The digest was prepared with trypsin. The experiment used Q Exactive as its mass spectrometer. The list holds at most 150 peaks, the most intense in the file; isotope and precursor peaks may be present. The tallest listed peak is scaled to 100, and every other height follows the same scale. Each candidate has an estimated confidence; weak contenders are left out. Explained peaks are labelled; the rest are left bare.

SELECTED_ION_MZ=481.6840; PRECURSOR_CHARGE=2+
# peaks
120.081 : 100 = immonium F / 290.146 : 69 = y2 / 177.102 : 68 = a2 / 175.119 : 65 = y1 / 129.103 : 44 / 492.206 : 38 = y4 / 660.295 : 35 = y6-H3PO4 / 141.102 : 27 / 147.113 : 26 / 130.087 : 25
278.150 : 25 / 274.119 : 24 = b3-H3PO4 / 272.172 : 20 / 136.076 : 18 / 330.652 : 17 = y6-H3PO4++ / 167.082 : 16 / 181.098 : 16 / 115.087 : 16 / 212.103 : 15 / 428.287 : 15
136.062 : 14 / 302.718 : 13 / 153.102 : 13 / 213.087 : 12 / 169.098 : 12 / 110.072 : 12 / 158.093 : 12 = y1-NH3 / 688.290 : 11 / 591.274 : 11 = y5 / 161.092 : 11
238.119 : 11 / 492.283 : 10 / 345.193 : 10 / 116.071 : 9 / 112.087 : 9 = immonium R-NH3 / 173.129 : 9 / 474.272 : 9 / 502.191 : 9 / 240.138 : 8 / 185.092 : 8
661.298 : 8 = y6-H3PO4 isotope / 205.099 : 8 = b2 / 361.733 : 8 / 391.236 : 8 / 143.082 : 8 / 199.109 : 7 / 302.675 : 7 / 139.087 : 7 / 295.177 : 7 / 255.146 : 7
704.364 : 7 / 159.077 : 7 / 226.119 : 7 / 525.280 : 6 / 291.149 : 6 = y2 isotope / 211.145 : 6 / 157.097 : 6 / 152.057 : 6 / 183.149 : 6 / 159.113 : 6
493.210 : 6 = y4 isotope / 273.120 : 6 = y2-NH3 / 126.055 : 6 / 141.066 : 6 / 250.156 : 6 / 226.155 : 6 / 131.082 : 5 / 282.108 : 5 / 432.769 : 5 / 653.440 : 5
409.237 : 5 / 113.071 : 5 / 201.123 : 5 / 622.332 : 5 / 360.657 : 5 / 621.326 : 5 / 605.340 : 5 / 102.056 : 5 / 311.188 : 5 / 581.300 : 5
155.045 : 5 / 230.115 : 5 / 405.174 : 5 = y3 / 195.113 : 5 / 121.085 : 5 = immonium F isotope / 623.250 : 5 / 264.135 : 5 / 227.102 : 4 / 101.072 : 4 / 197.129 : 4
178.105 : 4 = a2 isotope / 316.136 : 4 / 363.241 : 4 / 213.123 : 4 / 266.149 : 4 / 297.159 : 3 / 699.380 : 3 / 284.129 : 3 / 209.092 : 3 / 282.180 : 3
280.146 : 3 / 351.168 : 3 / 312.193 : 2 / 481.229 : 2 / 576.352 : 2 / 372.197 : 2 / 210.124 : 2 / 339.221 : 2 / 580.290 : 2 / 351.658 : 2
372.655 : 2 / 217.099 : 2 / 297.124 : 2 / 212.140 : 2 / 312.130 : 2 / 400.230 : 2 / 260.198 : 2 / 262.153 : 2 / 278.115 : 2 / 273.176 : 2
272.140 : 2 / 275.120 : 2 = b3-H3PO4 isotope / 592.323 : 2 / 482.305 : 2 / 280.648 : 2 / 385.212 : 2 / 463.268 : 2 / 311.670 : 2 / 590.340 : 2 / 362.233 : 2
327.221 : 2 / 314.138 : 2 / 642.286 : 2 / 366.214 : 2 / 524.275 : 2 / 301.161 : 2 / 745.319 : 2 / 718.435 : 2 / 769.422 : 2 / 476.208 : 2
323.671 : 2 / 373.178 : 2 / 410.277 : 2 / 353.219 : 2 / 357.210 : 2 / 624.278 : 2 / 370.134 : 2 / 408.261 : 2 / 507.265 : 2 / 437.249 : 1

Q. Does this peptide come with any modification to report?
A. Yes, namely phosphorylation on S3.

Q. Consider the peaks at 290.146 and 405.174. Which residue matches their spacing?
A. Delta = 115.028; match: aspartate (D) (residue mass 115.027).

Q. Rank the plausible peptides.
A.
#1 GFS(ph)VSDDR | 0.99